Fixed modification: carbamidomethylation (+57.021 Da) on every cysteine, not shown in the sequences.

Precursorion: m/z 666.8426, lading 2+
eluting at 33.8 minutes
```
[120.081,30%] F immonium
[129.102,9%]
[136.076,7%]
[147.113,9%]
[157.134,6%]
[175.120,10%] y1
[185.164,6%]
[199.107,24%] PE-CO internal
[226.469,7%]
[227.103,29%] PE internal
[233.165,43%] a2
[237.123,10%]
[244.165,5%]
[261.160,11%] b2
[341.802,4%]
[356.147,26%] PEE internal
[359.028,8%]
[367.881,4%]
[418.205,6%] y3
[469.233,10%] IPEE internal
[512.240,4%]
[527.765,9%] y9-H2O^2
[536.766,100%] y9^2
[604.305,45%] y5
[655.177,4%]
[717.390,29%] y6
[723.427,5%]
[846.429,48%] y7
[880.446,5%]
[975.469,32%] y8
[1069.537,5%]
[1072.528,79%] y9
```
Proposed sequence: FIPEEISVQDR (0.99)
Monoisotopic mass: 1331.6721 Da; Precursor mass error: -1.1 ppm; Matched intensity: 85%; Bond coverage: 7 of 10; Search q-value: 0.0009; Observed mass: 1331.671 Da; Order not fixed by the main ion series: F1-I2, S7-V8, Q9-D10

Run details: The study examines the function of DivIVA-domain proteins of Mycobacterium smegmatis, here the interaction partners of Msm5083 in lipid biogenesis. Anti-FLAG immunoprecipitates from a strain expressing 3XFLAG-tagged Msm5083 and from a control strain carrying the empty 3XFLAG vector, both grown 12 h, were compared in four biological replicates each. The sample was digested using trypsin. Instrument: orbitrap (fragmentation by HCD).